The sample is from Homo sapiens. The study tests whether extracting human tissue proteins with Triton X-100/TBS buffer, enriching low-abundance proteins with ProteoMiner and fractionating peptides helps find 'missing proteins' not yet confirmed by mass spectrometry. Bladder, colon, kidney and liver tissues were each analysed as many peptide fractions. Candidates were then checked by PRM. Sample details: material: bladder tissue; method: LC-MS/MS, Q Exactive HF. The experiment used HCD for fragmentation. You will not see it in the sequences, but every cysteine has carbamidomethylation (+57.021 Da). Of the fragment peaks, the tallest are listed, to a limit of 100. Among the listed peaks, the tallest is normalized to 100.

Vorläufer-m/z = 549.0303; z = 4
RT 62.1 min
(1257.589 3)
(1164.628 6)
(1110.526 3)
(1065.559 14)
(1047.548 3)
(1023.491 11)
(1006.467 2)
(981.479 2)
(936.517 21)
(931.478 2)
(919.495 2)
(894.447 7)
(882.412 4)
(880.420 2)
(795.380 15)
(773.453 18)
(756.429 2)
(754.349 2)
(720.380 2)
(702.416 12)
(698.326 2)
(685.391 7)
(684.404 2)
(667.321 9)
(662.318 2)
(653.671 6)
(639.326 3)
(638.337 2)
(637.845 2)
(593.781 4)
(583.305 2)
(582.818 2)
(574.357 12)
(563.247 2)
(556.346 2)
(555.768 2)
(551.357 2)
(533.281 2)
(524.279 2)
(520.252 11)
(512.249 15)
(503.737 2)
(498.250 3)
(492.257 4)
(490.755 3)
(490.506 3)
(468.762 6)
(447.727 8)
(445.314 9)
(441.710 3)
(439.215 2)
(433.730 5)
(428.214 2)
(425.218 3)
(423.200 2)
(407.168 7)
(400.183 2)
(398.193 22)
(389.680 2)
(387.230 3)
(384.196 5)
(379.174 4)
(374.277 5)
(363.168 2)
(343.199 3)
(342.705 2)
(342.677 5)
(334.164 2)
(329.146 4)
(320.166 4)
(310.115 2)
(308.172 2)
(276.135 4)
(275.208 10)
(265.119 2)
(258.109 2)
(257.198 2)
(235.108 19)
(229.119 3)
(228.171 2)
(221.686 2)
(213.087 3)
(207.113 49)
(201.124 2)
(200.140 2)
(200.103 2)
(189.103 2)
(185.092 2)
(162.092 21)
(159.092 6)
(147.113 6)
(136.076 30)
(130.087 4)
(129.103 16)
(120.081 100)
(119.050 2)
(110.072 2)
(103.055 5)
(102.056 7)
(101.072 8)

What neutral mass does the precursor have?
With 1.00728 as the proton mass, (m/z − 1.00728) × 4 = 2192.092 Da.

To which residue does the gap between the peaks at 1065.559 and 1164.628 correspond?
Gap: 99.069 | Match: valine (V) | Residue mass: 99.068

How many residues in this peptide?
Its length is 19 residues.

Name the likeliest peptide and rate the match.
{"FSPDGHLFQVEYAQEAVKK": "near certain"}

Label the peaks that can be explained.
| m/z | ion |
|---|---|
| 101.07 | imm(Q) |
| 102.06 | imm(E) |
| 110.07 | imm(H) |
| 120.08 | imm(F) |
| 129.10 | y1-H2O |
| 130.09 | y1-NH3 |
| 136.08 | imm(Y) |
| 147.11 | y1 |
| 185.09 | int. SP |
| 200.10 | int. AQ |
| 201.12 | int. VE-CO |
| 207.11 | a2 |
| 213.09 | int. PD |
| 228.17 | int. VK |
| 229.12 | int. VE |
| 235.11 | b2 |
| 257.20 | y2-H2O |
| 258.11 | int. QE |
| 275.21 | y2 |
| 276.14 | int. FQ |
| 308.17 | int. GHL |
| 310.12 | int. DGH |
| 329.15 | int. AQE |
| 342.71 | y6-H2O^2 |
| 343.20 | y6-NH3^2 |
| 363.17 | int. YAQ |
| 374.28 | y3 |
| 387.23 | y7^2 |
| 400.18 | int. AQEA |
| 407.17 | int. PDGH |
| 423.20 | int. DGHL |
| 428.21 | int. QEAV |
| 445.31 | y4 |
| 468.76 | y8^2 |
| 490.51 | y17^4 |
| 490.76 | y17^4 13C |
| 520.25 | int. PDGHL |
| 524.28 | y9-H2O^2 |
| 533.28 | y9^2 |
| 555.77 | b10-H2O^2 |
| 556.35 | y5-H2O |
| 574.36 | y5 |
| 582.82 | y10^2 |
| 637.85 | y11-H2O^2 |
| 638.34 | y11-NH3^2 |
| 653.67 | y17^3 |
| 667.32 | int. PDGHLF |
| 684.40 | y6-H2O |
| 685.39 | y6-NH3 |
| 702.42 | y6 |
| 720.38 | y12^2 |
| 754.35 | b7 |
| 756.43 | y7-NH3 |
| 773.45 | y7 |
| 919.50 | y8-NH3 |
| 931.48 | y16^2 |
| 936.52 | y8 |
| 1047.55 | y9-H2O |
| 1065.56 | y9 |
| 1164.63 | y10 |
| 1257.59 | b11 |